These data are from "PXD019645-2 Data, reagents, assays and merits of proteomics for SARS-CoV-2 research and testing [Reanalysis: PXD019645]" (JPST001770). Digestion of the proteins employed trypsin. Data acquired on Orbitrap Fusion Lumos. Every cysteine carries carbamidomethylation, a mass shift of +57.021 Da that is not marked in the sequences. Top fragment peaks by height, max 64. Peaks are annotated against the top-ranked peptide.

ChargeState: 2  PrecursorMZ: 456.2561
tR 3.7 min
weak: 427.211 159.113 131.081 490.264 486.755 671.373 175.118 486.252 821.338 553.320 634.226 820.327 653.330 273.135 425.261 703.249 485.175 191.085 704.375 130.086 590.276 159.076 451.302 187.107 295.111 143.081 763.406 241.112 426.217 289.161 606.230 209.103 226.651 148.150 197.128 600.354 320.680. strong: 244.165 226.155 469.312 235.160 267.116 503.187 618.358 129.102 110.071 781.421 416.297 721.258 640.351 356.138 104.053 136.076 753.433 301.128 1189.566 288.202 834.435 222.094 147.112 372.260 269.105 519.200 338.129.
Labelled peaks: 175.118 y1, 288.202 y2, 425.261 y3, 553.320 y4, 640.351 y5, 320.680 y5^2, 753.433 y6, 159.076 b2, 131.081 a2, 244.165 a3, 110.071 immonium H
Interpretation: SAISQHLR
Assignment confidence: 99%
Modifications: none; Molecular formula: C38H66N14O12; Calculated monoisotopic mass: 910.4985 Da; Precursor error: -0.9 ppm; Explained intensity: 22%; Bonds covered: 6 of 7; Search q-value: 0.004; Neutral mass: 910.498 Da; Residues whose order the peaks leave open: S1-A2